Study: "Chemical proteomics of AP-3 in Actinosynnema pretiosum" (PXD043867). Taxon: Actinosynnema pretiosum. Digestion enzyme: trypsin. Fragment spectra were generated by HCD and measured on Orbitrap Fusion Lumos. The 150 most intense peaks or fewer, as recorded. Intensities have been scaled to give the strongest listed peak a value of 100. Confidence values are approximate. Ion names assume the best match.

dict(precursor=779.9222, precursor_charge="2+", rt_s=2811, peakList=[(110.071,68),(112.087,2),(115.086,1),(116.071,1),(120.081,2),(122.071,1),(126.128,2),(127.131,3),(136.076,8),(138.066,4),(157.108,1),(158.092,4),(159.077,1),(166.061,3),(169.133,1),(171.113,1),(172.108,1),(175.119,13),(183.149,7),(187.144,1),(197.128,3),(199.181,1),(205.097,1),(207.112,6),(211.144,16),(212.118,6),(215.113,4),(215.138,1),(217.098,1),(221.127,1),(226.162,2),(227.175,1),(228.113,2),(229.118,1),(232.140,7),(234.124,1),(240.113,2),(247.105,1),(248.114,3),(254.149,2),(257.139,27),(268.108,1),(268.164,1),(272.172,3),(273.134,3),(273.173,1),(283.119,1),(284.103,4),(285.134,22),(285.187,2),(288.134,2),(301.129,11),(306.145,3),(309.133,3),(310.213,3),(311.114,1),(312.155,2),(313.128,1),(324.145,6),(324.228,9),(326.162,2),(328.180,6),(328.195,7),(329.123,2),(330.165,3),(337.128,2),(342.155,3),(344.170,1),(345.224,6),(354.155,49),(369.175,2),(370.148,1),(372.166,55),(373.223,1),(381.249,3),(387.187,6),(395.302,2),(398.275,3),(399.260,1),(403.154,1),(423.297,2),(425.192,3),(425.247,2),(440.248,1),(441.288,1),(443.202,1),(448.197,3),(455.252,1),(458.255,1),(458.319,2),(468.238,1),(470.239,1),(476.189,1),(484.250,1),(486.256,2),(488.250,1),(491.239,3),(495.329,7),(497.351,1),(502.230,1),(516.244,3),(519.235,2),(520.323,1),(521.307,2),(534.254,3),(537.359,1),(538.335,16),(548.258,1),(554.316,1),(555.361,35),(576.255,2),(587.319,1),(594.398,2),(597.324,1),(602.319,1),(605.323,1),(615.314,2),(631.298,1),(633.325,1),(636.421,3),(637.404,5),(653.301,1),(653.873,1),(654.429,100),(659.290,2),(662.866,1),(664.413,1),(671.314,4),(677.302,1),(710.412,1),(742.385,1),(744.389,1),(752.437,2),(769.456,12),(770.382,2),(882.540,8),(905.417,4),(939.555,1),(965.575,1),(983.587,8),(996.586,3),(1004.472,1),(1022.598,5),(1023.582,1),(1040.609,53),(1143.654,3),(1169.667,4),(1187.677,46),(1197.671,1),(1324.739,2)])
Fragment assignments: 175.119 y1, 232.140 y2, 345.224 y3, 555.361 y5, 654.429 y6, 769.456 y7, 882.540 y8, 983.587 y9, 1040.609 y10, 1187.677 y11, 1324.739 y12, 662.866 y12^2+, 372.166 b3, 519.235 b4, 576.255 b5, 677.302 b6, 905.417 b8, 157.108 y1-H2O, 158.092 y1-NH3, 215.113 y2-NH3, 328.195 y3-NH3, 538.335 y5-NH3, 637.404 y6-NH3, 752.437 y7-NH3, 965.575 y9-H2O, 1022.598 y10-H2O, 1023.582 y10-NH3, 1169.667 y11-H2O, 217.098 b2-H2O, 354.155 b3-H2O, 659.290 b6-H2O, 207.112 a2, 344.170 a3, 491.239 a4, 548.258 a5, 159.077 internal GT, 169.133 internal VP-CO, 171.113 internal LG, 183.149 internal PL-CO, 187.144 internal TL-CO, 197.128 internal VP, 199.181 internal LL-CO, 205.097 internal FG, 211.144 internal PL, 215.138 internal TL, 227.175 internal LL, 229.118 internal LD, 257.139 internal HF-CO, 273.134 internal YH-CO, 285.134 internal HF, 288.134 internal FGT-H2O, 301.129 internal YH, 306.145 internal FGT, 310.213 internal VPL, 312.155 internal DVP, 324.228 internal PLL, 330.165 internal TLD, 342.155 internal HFG, 381.249 internal PLLG, 387.187 internal GTLD, 423.297 internal VPLL, 443.202 internal HFGT, 448.197 internal YHF, 110.071 H immonium, 112.087 R-NH3 immonium, 120.081 F immonium, 136.076 Y immonium
Proposed peptide: AYHFGTLDVPLLGR
ID confidence: confident, 99%
PTMs: none | Chemical formula: C73H111N19O19 | Monoisotopic mass: 1557.8304 Da | Precursor error: -0.3 ppm | Cleavages seen: 11 of 13 | From protein: EF-hand domain-containing protein (KCV87_01120, A0AA45L7K1) | Location: 165-178